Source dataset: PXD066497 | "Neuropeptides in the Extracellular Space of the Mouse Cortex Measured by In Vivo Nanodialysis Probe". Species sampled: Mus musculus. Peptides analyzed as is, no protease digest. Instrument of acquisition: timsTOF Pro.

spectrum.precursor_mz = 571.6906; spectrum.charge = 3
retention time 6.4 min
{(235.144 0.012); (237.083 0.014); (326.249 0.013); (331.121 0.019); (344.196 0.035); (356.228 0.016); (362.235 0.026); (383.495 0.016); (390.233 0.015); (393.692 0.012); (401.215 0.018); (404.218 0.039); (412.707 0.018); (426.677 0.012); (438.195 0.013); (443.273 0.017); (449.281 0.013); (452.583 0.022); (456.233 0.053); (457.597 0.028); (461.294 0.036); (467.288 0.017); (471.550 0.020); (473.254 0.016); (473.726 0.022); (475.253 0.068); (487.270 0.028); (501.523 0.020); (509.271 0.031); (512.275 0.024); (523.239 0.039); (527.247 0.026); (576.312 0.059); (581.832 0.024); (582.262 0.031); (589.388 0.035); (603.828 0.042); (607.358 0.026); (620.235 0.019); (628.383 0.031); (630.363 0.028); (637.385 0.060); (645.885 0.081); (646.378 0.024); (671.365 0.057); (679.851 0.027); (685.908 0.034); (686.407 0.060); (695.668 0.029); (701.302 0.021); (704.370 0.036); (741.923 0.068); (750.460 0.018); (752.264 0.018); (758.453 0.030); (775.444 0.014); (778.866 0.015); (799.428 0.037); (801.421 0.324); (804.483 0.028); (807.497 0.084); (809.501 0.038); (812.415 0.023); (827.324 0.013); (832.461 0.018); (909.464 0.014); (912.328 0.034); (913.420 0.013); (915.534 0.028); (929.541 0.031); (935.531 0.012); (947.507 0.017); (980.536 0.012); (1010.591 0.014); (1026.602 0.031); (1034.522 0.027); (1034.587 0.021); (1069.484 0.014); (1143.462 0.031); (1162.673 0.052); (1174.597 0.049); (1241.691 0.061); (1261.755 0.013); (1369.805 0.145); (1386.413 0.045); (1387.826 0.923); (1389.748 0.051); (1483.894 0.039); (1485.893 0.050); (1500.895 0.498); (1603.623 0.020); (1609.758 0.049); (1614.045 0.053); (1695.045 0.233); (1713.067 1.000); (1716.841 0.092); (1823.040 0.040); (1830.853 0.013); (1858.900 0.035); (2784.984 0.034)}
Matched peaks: {"y3": 362.235, "y5": 589.388, "y7": 804.483, "y9": 1034.587, "y10": 1162.673, "y10++": 581.832, "y11++": 645.885, "y12": 1387.826, "y13": 1500.895, "y14++": 807.497, "b3": 326.249, "y8-H2O": 915.534, "y9-NH3++": 509.271, "y11-NH3++": 637.385, "y12-H2O": 1369.805, "y12-NH3++": 685.908, "y13-NH3": 1483.894, "int. QKV": 356.228, "int. PKKTES": 671.365}
Proposed sequence: VLLPKKTESQKVKSK
Conf.: 99%
Molecular formula: C77H141N21O22; Matched intensity: 37%; Bonds covered: 9 of 14; Organism: Mus musculus